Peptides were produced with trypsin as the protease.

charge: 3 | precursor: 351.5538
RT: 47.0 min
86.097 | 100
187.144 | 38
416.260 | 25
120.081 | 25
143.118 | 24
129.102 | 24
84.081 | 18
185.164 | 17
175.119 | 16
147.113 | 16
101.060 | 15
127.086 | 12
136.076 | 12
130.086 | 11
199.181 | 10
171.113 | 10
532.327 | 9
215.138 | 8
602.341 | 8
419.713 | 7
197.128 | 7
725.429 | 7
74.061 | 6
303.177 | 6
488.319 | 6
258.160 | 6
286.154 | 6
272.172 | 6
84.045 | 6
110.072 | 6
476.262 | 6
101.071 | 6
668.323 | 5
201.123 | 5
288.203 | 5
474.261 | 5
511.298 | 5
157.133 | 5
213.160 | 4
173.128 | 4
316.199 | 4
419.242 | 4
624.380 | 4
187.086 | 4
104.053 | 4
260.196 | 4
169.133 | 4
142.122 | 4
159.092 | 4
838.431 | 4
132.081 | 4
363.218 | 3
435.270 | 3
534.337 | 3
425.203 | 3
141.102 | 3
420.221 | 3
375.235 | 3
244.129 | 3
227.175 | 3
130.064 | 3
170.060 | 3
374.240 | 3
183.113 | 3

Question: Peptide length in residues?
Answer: Its length is 9 residues.

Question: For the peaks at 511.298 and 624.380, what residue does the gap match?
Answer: The residue matching the gap of 113.082 is leucine or isoleucine (L/I), residue mass 113.084.

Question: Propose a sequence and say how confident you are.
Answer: TIITIHNLK (prob. 0.99)

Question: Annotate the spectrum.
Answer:
* 86.097 = immonium L/I
* 187.144 = a(2)
* 129.102 = y(1)-H2O
* 84.081 = immonium K-NH3
* 147.113 = y(1)
* 130.086 = y(1)-NH3
* 215.138 = b(2)
* 197.128 = b(2)-H2O
* 725.429 = y(6)
* 74.061 = y(1)²⁺
* 110.072 = immonium H
* 511.298 = y(4)
* 624.380 = y(5)
* 260.196 = y(2)
* 363.218 = y(6)²⁺
* 374.240 = y(3)

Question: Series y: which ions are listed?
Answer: y1, y2, y3, y4, y5 and y6.

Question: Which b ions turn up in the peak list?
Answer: b2.

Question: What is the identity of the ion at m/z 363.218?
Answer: m/z 363.218 is identified as y(6)²⁺, representing the last 6 residues (TIHNLK), charge 2+.

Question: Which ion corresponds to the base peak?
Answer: The identity of the m/z 86.097 peak is immonium L/I: the immonium ion of leucine or isoleucine.